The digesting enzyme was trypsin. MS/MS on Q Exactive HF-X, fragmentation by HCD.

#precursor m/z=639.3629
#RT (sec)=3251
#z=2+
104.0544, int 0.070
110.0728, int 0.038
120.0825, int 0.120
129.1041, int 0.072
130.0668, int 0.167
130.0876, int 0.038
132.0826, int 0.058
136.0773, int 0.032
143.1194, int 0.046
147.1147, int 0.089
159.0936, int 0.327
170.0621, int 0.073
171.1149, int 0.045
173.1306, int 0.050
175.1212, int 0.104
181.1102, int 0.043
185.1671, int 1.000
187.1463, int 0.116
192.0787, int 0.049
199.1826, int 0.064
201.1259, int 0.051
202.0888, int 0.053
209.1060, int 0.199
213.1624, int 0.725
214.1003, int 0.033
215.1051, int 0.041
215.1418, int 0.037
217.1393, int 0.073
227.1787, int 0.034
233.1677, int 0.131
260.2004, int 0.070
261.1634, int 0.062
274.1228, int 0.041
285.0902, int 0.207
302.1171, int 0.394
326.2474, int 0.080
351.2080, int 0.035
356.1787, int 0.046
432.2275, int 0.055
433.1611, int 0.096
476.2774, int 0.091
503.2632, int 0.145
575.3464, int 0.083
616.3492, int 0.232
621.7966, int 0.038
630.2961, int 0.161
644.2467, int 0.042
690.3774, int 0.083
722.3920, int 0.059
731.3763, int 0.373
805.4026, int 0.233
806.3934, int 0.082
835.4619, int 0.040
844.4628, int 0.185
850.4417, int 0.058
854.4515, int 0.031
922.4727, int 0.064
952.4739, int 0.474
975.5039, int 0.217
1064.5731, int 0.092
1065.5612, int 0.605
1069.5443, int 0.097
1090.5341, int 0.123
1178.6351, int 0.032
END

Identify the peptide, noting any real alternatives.
VIIFDDVSEIK, fairly confident, 90%; alternatively VILFDDVSEIK, doubtful, 10%
The I/L forms fit the peaks equally well.

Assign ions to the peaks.
y1 147.1147
y2 260.2004
y4 476.2774
y5 575.3464
y6 690.3774
y7 805.4026
y8 952.4739
y9 1065.5612
y10 1178.6351
b2 213.1624
b3 326.2474
y1-H2O 129.1041
y1-NH3 130.0876
a2 185.1671
II-CO internal 199.1826
DV internal 215.1051
II internal 227.1787
IF-CO internal 233.1677
IF internal 261.1634
imm. F 120.0825

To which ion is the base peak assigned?
m/z 185.1671 is labelled a2, which refers to the first 2 residues (VI), charge 1+, minus CO.